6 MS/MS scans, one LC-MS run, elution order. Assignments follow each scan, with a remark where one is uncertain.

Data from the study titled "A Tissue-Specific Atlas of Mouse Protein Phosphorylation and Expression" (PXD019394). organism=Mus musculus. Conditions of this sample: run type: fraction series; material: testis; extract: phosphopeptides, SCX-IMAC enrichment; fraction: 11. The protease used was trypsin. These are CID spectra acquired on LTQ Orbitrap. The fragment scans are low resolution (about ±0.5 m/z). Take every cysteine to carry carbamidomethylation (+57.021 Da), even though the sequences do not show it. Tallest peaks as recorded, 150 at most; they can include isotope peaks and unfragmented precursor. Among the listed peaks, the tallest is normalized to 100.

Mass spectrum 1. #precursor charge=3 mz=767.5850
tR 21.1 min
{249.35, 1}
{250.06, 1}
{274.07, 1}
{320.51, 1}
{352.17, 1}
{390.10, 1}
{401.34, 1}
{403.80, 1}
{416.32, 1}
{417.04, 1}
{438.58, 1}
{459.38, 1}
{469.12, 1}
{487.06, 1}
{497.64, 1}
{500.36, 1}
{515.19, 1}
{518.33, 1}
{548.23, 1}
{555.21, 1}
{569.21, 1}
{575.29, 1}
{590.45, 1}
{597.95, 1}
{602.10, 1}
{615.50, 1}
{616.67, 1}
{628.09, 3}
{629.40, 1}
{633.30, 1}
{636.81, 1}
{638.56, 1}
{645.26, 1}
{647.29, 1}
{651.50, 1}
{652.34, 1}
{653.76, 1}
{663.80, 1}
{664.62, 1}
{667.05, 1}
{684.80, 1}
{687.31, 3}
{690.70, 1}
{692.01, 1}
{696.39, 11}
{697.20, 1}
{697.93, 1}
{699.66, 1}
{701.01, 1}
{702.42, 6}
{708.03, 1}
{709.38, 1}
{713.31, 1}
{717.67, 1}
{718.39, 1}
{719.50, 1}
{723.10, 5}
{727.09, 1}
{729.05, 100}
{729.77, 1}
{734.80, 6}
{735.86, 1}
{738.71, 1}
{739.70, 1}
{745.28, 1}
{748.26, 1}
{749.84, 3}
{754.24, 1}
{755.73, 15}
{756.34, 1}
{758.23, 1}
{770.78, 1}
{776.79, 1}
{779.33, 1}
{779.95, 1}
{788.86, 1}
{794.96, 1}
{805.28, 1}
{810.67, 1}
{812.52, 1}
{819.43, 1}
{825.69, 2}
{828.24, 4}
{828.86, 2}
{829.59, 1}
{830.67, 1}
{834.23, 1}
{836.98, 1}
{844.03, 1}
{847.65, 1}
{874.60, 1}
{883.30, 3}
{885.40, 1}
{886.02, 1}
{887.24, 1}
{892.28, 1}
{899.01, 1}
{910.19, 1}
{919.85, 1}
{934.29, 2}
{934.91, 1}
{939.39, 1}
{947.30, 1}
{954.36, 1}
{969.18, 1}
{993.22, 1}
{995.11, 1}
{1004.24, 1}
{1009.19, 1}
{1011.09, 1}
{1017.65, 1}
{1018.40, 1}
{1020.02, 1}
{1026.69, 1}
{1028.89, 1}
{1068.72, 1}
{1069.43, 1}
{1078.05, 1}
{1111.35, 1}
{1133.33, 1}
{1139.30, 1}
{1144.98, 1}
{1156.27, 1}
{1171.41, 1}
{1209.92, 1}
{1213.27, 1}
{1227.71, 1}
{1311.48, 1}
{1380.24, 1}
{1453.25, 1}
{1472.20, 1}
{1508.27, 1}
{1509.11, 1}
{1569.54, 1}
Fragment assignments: y11^2+ at 687.31, y13^2+ at 828.24, b14-H2O^2+ at 883.30
Interpretation: EHS(ph)PDS(ph)DTYHS(ph)GDDKNEK
Probability: 45%
Other contenders: EHS(ph)PDS(ph)DTY(ph)HSGDDKNEK 25%; EHS(ph)PDS(ph)DT(ph)YHSGDDKNEK 5%
These differ only in where the modification sits.

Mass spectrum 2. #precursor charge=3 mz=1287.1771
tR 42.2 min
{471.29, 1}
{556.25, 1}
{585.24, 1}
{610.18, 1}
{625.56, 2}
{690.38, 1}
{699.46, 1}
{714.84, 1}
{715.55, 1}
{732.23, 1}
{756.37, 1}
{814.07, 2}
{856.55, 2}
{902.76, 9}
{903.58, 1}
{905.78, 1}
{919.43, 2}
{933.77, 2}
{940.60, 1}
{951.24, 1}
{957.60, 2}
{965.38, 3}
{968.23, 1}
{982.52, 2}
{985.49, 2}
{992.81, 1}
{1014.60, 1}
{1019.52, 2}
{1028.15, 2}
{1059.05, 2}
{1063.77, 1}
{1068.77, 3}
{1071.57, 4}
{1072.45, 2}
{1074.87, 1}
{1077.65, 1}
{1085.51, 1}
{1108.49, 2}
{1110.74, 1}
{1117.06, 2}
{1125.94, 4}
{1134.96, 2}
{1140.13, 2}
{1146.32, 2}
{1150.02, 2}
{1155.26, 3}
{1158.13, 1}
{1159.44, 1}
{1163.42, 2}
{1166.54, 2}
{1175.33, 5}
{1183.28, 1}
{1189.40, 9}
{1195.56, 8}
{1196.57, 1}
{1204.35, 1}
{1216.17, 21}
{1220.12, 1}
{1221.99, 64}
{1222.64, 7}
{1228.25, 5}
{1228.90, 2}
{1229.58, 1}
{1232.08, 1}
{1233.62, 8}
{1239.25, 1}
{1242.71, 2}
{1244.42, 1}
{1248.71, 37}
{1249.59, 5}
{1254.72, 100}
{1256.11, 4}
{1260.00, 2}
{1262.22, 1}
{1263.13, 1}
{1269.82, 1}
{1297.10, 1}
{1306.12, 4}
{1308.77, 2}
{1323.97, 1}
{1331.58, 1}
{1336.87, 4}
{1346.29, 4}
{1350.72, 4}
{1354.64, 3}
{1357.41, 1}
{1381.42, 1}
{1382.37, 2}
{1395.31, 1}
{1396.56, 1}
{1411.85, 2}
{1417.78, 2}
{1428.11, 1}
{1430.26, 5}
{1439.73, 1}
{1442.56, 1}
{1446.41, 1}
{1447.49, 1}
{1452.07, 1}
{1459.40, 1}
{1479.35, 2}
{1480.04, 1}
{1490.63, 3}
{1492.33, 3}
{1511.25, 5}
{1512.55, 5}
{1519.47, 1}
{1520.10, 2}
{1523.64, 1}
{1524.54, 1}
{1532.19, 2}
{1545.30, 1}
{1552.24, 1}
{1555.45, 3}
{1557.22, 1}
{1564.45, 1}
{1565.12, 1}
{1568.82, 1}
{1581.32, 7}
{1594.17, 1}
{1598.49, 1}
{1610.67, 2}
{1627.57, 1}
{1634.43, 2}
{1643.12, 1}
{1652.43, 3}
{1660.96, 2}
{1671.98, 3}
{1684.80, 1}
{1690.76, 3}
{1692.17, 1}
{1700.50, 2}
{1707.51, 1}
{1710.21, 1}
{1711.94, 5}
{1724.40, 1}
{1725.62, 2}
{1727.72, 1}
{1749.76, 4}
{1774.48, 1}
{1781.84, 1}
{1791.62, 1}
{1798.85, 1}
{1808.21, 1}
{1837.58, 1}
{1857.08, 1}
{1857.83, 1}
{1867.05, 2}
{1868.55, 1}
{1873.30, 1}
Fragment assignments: y8 at 902.76, y19^2+ at 1175.33, y26^2+ at 1581.32, b9 at 1071.57, b15 at 1711.94, b18^2+ at 1068.77, b20^2+ at 1216.17, b29^2+ at 1749.76, y19-H3PO4^2+ at 1125.94, y23-H3PO4^2+ at 1346.29, y26-H3PO4^2+ at 1532.19, b11-NH3 at 1242.71, b18-H3PO4^2+ at 1019.52, b22-H3PO4^2+ at 1308.77, precursor-H3PO4^3+ at 1254.72, y8 isotope at 903.58, b9 isotope at 1072.45
Interpretation: ILDELDKEDSTHDSLS(ph)QES(ph)ES(ph)DEDGIRVDSQK
Probability: 55%
Other contenders: ILDELDKEDSTHDS(ph)LSQES(ph)ES(ph)DEDGIRVDSQK 10%; ILDELDKEDSTHDS(ph)LS(ph)QESES(ph)DEDGIRVDSQK 5%
These differ only in where the modification sits.

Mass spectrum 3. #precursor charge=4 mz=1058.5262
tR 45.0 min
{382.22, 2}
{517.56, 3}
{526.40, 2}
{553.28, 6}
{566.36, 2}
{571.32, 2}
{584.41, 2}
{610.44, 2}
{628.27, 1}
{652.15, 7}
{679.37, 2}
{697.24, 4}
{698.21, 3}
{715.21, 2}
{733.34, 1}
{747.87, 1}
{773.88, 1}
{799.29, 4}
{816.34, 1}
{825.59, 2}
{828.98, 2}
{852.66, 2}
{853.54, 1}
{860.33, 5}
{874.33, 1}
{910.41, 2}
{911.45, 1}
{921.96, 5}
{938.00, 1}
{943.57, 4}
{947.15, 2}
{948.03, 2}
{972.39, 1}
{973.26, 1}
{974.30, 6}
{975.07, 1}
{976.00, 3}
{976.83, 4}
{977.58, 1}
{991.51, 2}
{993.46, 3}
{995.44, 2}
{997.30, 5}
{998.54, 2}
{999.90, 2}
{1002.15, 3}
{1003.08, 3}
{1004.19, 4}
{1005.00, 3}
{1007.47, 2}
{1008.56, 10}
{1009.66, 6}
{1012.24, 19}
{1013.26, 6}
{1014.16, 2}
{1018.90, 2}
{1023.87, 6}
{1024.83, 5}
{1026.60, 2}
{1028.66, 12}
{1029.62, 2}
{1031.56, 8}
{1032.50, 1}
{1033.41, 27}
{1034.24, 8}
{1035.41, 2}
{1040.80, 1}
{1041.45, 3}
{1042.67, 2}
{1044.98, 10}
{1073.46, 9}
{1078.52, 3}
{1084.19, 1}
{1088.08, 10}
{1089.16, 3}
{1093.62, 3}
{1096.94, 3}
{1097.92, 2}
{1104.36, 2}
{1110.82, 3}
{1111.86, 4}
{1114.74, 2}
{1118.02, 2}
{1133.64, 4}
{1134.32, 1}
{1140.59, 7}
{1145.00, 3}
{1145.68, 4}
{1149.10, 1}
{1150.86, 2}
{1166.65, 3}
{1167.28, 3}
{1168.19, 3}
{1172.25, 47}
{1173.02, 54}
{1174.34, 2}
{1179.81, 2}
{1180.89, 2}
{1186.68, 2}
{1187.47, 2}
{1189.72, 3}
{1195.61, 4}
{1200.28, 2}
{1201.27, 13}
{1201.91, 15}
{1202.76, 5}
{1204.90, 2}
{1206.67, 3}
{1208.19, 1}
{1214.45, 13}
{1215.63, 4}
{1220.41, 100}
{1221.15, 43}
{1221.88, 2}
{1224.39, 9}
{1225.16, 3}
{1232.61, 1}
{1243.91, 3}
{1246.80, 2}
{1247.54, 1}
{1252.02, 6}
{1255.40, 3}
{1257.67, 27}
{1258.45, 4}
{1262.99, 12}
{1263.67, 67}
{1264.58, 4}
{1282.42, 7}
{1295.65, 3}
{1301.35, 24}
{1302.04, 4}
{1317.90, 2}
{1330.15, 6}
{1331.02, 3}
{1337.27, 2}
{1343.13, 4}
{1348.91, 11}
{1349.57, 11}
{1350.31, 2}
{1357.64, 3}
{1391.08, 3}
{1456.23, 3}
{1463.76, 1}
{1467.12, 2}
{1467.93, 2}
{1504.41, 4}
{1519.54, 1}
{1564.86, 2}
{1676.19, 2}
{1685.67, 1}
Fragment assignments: y20^2+ at 1088.08, y29^3+ at 1073.46, y32^3+ at 1172.25, y34^3+ at 1220.41, y35^3+ at 1263.67, y38^3+ at 1348.91, b11 at 1012.24, b24^2+ at 1255.40, y33^3+ or y11 at 1201.27, y34-H2O^3+ or y34-NH3^3+ at 1214.45, b13 or y22^2+ at 1224.39, b11 isotope at 1013.26
Interpretation: ALGSLEGSPSLPDQDKADCIEVQVQSSDTPVTQTTEAVKK picked at isotope +2
Probability: 90%
Other contenders: n/a

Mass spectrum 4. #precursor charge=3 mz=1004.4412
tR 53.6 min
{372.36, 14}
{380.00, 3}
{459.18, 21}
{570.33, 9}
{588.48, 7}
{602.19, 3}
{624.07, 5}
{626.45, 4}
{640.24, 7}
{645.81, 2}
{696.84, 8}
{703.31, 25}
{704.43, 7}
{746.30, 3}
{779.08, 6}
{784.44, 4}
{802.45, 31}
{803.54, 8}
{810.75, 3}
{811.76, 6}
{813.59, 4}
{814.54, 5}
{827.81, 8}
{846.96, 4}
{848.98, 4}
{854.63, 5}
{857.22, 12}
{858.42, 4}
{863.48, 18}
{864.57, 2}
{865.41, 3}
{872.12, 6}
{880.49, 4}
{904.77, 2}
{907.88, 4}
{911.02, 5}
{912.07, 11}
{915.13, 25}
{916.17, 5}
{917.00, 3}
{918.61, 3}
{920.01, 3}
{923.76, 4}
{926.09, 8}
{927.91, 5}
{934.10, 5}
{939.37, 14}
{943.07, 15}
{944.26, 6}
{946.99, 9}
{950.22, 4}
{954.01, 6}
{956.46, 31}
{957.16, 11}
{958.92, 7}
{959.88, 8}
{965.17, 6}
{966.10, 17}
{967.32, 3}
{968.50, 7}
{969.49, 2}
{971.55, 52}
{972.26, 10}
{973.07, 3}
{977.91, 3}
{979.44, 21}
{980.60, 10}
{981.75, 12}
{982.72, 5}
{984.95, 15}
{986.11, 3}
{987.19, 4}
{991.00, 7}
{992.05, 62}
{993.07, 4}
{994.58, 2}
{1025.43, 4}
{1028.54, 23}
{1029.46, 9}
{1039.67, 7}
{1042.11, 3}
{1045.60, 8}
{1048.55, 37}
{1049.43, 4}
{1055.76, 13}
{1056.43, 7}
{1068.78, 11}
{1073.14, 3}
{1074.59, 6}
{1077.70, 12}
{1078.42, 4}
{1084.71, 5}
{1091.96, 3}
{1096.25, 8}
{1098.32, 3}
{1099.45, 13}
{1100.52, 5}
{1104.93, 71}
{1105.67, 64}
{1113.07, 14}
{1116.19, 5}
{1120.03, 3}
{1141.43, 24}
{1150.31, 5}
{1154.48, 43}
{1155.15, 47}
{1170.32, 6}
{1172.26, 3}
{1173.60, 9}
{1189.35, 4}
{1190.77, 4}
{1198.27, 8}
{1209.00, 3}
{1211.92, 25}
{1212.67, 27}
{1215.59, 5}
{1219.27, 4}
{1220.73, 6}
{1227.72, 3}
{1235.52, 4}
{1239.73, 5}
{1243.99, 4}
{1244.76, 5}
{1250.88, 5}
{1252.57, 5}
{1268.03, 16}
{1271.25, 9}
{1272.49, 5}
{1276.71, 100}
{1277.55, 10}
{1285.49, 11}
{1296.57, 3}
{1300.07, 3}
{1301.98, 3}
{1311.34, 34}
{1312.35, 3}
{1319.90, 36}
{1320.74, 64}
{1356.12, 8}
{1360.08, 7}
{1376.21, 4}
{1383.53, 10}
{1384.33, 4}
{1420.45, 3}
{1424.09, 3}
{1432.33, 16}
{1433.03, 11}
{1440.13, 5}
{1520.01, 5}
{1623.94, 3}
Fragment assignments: y3 at 372.36, y4 at 459.18, y6 at 703.31, y7 at 802.45, y9 at 1028.54, y10 at 1099.45, y11 at 1285.49, y18^2+ at 1077.70, b7 at 857.22, b14^2+ at 863.48, b15^2+ at 956.46, b16^2+ at 992.05, b17^2+ at 1048.55, b18^2+ at 1104.93, b19^2+ at 1154.48, b20^2+ at 1211.92, b21^2+ at 1276.71, b24^2+ at 1433.03, y17-H2O^2+ at 984.95, b10-H3PO4 at 1170.32, b16-H3PO4^2+ at 943.07, b21-H3PO4^2+ at 1227.72, b22-H3PO4^2+ at 1271.25, b24-H3PO4^2+ at 1383.53, b22^2+ or b23-H3PO4^2+ at 1319.90, precursor-H3PO4^3+ at 971.55, y6 isotope at 704.43, y7 isotope at 803.54, b7 isotope at 858.42, y9 isotope at 1029.46, y10 isotope at 1100.52
Interpretation: VCGHCQDS(ph)PFKEEAWALLVDESPQK picked at isotope +1
Probability: 99%
Other contenders: n/a

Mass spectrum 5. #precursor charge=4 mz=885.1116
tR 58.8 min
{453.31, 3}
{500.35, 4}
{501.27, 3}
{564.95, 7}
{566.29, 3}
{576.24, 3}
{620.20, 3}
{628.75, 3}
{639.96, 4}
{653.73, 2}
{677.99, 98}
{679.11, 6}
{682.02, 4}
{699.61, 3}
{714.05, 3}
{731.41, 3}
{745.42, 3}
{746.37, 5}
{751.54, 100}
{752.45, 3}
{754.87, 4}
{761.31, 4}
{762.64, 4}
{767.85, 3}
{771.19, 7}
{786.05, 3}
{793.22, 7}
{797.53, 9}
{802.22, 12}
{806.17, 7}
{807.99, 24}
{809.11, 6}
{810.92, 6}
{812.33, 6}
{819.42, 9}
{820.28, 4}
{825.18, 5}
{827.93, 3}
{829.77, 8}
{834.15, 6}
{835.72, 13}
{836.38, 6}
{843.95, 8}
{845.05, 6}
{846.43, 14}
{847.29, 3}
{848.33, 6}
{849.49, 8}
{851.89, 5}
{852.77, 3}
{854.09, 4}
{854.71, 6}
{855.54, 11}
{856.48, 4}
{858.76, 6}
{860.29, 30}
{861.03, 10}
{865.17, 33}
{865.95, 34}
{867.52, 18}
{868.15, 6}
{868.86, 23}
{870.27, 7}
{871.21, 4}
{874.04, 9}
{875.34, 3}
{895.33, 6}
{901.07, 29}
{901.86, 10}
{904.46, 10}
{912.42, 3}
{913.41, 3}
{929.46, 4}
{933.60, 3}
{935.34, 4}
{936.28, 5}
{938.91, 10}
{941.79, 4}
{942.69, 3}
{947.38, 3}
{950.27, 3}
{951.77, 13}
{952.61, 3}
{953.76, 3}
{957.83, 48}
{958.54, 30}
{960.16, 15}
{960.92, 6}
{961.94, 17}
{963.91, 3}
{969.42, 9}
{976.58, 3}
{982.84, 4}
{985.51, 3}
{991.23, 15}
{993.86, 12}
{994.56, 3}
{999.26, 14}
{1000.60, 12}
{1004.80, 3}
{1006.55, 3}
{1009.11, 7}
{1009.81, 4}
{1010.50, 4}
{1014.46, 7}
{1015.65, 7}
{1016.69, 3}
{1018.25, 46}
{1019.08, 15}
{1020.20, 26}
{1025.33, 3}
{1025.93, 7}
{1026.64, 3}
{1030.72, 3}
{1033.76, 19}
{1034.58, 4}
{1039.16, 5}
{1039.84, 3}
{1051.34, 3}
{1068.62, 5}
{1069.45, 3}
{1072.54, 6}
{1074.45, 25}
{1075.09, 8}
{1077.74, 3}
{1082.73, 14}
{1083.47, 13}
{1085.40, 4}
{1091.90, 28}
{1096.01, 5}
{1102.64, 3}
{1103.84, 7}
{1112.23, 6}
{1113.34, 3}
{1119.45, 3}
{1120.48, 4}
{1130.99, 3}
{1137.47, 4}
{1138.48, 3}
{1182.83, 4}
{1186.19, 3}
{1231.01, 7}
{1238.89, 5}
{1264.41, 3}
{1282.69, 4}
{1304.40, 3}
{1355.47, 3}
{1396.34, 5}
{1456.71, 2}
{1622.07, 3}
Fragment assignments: y8 at 999.26, y11^2+ at 677.99, y12^2+ at 751.54, y13^2+ at 807.99, y15^2+ at 901.07, y16^2+ at 957.83, b9 at 1020.20, b11 at 1264.41, b15^2+ at 868.86, b16^2+ at 904.46, b17^2+ at 961.94, b18^2+ at 1018.25, b16-H3PO4^2+ at 855.54, b18-H3PO4^2+ at 969.42, b19^2+ or b20-H3PO4^2+ at 1091.90
Interpretation: GKGNVETS(ph)S(ph)EDEDDLADLFPEEPGFEHAWR picked at isotope +1
Probability: 45%
Other contenders: GKGNVET(ph)SS(ph)EDEDDLADLFPEEPGFEHAWR picked at isotope +1 25%; GKGNVET(ph)S(ph)SEDEDDLADLFPEEPGFEHAWR picked at isotope +1 20%
These differ only in where the modification sits.

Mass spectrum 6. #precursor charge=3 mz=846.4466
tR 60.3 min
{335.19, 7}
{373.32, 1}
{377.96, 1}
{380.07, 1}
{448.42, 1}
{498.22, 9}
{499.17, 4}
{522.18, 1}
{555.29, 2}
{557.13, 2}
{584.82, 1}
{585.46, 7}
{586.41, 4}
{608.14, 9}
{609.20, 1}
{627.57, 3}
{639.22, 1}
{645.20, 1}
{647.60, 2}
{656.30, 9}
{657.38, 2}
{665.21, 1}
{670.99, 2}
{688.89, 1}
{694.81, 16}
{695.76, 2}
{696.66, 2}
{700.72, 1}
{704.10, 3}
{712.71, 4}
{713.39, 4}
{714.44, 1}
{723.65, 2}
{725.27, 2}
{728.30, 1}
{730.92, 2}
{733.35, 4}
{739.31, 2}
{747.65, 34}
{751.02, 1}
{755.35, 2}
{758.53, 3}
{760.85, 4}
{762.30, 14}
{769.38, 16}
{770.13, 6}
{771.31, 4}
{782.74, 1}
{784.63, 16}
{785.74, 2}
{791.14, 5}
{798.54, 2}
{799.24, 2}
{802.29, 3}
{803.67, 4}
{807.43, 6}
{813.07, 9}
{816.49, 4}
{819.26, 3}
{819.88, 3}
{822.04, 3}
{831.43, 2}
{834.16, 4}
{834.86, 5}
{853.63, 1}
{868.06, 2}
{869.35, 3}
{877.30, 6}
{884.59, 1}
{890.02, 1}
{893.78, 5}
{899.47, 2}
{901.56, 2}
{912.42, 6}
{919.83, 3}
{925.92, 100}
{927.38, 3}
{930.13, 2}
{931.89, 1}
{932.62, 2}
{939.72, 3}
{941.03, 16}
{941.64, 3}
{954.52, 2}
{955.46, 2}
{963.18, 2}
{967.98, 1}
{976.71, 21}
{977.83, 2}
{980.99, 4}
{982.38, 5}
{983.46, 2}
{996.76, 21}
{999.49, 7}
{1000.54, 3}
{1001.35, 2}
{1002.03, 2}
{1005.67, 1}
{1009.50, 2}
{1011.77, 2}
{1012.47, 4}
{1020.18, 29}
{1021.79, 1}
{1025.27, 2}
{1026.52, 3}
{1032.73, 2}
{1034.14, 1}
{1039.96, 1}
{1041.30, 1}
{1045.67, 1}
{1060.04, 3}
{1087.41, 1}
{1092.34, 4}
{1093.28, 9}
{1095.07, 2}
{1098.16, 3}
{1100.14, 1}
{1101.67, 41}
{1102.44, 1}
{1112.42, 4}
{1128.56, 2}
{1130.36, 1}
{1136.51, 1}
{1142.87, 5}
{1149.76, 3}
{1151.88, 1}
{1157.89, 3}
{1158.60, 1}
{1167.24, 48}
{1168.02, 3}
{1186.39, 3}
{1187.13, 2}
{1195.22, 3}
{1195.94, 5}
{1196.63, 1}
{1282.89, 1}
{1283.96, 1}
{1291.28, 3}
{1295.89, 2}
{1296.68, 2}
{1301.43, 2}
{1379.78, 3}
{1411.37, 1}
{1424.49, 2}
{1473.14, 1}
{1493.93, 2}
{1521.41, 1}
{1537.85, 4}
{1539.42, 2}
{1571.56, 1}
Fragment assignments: y3 at 335.19, y4 at 498.22, y6 at 656.30, y8 at 912.42, y9 at 999.49, y20^2+ at 1098.16, b9 at 996.76, b14 at 1537.85, b14^2+ at 769.38, b15^2+ at 813.07, b17^2+ at 941.03, b18^2+ at 976.71, b19^2+ at 1020.18, b20^2+ at 1101.67, b21^2+ at 1167.24, y14-NH3^2+ or y14-H2O^2+ at 762.30, y4 isotope at 499.17, y6 isotope at 657.38, y9 isotope at 1000.54
Interpretation: NNLTALIQKEEGIISQQASYMGK picked at isotope +1
Probability: 90%
Other contenders: n/a